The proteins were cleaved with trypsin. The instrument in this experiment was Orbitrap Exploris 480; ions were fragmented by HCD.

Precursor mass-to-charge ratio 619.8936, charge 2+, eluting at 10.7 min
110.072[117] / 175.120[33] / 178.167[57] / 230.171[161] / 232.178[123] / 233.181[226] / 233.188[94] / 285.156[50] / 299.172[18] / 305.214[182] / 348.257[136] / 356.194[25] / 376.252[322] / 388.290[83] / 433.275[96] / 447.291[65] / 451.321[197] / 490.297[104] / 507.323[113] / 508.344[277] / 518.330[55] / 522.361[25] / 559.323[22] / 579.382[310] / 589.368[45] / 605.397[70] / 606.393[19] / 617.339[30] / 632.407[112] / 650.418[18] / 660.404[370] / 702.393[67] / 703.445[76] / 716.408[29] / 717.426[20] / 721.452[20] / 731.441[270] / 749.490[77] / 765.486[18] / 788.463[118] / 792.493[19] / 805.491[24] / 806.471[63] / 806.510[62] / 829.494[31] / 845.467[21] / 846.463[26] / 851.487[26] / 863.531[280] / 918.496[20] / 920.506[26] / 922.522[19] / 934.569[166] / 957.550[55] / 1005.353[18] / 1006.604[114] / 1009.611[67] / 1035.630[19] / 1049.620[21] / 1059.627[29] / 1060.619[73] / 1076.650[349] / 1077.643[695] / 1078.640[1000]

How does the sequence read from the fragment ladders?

At charge 2+, a precursor m/z of 619.8936 gives a neutral mass of 1237.773 Da.

y series from the C-terminal end, starting value H2O + H+ (19.018):
y1 451.321: +432.303 = K(+304.21)
y2 522.361: +71.040 = A
y3 650.418: +128.057 = Q
y4 721.452: +71.034 = A
y5 792.493: +71.041 = A
y6 863.531: +71.038 = A
How far from the last y ion to MH+? 375.25 = A with the terminal +304.21

b series from the N-terminal end, starting value H+ (1.007):
b1 376.252: +375.245 = A with the terminal +304.21
b2 447.291: +71.039 = A
b3 518.330: +71.039 = A
b4 589.368: +71.038 = A
b5 717.426: +128.058 = Q
b6 788.463: +71.037 = A
Subtracting water and the last b ion from MH+: 432.31 = K(+304.21)

(+304.21)-AAAAQAK(+304.21), calculated mass 1237.764 Da, is the peptide that was matched.

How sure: 99%
Peak assignments: tag ion (305.214) | a1 (348.257) | b1 (376.252) | b2 (447.291) | y1 (451.321) | b3 (518.330) | y2 (522.361) | b4 (589.368) | y3-H2O (632.407) | y3 (650.418) | y4-H2O (703.445) | b5 (717.426) | y4 (721.452) | b6 (788.463) | y5 (792.493) | y6 (863.531)